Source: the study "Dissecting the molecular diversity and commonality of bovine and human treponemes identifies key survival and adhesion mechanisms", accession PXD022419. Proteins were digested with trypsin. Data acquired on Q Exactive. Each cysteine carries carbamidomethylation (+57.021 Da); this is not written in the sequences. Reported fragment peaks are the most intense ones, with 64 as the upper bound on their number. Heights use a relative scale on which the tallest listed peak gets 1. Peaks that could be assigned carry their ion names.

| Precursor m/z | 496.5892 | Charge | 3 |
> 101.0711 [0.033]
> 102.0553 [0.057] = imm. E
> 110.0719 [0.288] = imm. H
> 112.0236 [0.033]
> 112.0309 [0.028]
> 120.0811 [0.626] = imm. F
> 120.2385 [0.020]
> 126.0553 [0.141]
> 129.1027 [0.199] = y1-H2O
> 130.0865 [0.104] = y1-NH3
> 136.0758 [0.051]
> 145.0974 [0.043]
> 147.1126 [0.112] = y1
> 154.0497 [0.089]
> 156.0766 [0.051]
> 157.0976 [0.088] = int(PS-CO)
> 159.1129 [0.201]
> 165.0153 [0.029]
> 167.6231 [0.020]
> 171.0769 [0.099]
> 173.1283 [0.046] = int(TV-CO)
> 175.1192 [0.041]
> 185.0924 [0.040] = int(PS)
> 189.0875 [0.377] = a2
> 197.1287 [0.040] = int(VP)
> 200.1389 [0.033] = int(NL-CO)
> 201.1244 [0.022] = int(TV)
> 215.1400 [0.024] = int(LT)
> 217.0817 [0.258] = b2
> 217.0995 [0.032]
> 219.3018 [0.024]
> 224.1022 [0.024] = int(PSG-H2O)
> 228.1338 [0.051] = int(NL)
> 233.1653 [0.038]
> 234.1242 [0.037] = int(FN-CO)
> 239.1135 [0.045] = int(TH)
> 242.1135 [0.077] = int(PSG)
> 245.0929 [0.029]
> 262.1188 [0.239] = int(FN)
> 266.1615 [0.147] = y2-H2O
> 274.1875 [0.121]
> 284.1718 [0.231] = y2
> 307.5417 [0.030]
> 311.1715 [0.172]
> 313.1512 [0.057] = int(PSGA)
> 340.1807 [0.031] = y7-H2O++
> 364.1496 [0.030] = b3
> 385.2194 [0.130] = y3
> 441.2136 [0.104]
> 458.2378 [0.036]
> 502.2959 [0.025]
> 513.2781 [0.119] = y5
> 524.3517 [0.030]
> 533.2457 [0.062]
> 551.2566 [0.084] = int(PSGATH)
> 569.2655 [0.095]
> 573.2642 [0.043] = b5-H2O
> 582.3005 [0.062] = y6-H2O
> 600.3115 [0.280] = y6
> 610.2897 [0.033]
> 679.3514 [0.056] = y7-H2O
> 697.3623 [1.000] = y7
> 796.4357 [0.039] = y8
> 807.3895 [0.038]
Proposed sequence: SEFNLTVPSGATHK
Confidence: very high, 99%
Alternative assignments: nothing close
Molecular formula: C65H102N18O22
Calculated mass: 1486.7416 Da
Precursor error: +2.8 ppm
Matched intensity: 74%
Bonds covered: 9 of 13
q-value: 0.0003
From protein: Large ribosomal subunit protein uL15 (rplO, S6A256)
Position in protein: 2-15
Order taken from the database: S1-E2, N4-T6, G10-A11